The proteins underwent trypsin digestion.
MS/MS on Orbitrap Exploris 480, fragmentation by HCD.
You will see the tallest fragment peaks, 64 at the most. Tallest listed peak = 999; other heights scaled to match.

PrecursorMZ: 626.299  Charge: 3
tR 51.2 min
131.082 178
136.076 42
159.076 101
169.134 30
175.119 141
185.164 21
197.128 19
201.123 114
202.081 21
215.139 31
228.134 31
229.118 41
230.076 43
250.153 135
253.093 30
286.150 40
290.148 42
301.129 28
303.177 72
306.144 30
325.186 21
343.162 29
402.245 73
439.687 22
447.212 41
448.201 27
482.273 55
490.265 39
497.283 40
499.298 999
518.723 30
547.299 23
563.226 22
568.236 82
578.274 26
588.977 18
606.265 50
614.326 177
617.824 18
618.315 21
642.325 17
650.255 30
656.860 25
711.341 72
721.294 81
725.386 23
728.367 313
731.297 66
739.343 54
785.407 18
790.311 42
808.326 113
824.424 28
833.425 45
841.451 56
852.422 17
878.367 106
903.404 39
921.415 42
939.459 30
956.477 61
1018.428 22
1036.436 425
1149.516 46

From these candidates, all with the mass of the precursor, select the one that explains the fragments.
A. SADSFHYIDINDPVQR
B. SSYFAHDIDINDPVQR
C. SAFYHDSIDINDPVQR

Answer: C
Ion types: b and y; matched: 15 for A, 14 for B and 18 for C.

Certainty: 99%
Fragment annotation:
131.082,a2
136.076,imm(Y)
159.076,b2
169.134,internal PV-CO
175.119,y1
197.128,internal PV
201.123,internal SI
202.081,internal ND-CO
228.134,internal IN
229.118,internal ID
230.076,internal ND
250.153,y4^2
253.093,internal HD
286.150,y2-NH3
301.129,internal YH
303.177,y2
306.144,b3
325.186,internal PVQ
343.162,internal DIN
402.245,y3
448.201,internal FYH
482.273,y4-NH3
499.298,y4
518.723,b9^2
563.226,internal FYHD
578.274,a5
606.265,b5
614.326,y5
711.341,y6-NH3
721.294,b6
728.367,y6
790.311,b7-H2O
808.326,b7
824.424,y7-NH3
841.451,y7
903.404,b8-H2O
921.415,b8
939.459,y8-NH3
956.477,y8
1018.428,b9-H2O
1036.436,b9
1149.516,b10